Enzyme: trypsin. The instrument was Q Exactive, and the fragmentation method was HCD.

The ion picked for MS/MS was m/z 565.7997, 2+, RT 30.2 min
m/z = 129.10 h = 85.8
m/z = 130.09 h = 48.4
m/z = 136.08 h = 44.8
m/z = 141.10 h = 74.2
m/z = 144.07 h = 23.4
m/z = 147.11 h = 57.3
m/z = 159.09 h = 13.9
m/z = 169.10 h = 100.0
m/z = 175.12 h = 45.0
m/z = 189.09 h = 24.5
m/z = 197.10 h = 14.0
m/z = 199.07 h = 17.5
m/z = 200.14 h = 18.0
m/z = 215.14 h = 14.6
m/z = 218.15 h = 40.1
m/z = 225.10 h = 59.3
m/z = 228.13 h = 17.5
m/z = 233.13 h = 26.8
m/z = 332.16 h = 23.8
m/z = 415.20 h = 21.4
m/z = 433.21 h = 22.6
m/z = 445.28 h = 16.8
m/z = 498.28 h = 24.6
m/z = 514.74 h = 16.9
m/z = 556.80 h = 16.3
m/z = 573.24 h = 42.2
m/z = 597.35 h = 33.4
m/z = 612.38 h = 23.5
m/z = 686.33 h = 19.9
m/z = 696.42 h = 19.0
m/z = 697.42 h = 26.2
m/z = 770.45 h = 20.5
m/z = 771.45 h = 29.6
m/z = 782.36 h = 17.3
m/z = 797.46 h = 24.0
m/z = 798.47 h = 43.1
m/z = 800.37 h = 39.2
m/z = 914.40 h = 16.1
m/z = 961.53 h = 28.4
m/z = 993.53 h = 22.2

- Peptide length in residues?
  It has 10 residues.

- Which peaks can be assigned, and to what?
  147.11 y1 | 218.15 y2 | 445.28 y4 | 993.53 y9 | 225.10 b2 | 573.24 b5 | 686.33 b6 | 800.37 b7 | 129.10 y1-H2O | 130.09 y1-NH3 | 200.14 y2-H2O | 782.36 b7-H2O | 197.10 a2 | 556.80 precursor-H2O^2 | 136.08 immonium Y

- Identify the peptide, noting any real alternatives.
  HSYNALNLAK (near certain, 99%)

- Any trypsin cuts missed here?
  It has none.